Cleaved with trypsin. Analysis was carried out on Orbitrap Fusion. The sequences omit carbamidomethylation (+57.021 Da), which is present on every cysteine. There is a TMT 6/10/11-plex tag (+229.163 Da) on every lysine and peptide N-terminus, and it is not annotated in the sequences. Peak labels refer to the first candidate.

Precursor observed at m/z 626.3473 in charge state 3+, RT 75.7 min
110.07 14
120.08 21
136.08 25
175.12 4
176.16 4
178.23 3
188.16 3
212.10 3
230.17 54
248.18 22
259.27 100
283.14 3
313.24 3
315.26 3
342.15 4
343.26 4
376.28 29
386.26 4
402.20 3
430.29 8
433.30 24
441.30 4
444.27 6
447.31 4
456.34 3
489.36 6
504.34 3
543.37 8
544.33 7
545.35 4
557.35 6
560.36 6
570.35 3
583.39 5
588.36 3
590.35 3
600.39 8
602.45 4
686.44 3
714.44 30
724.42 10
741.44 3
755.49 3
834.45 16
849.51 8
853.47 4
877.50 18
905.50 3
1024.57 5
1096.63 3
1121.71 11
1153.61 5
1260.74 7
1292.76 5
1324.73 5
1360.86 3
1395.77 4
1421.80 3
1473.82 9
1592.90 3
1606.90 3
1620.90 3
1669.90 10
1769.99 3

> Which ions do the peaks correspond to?
y1 (376.28), y2 (433.30), y4 (724.42), y5 (853.47), b2 (430.29), b3 (543.37), b4 (600.39), b5 (714.44), b6 (877.50), b7 (1024.57), b8 (1153.61), y3-NH3 (544.33), a5 (686.44), a6 (849.51), F immonium (120.08), Y immonium (136.08), intact tag (230.17)

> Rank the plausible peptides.
- SLIGNYFEYQGK - 0.98

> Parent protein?
tRNA hydroxylation protein P2 (trhP2, O32035), residues 175 to 186.

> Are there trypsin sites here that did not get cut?
There are none.

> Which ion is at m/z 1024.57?
Identity of m/z 1024.57: b7 - the first 7 residues (SLIGNYF), charge 1+.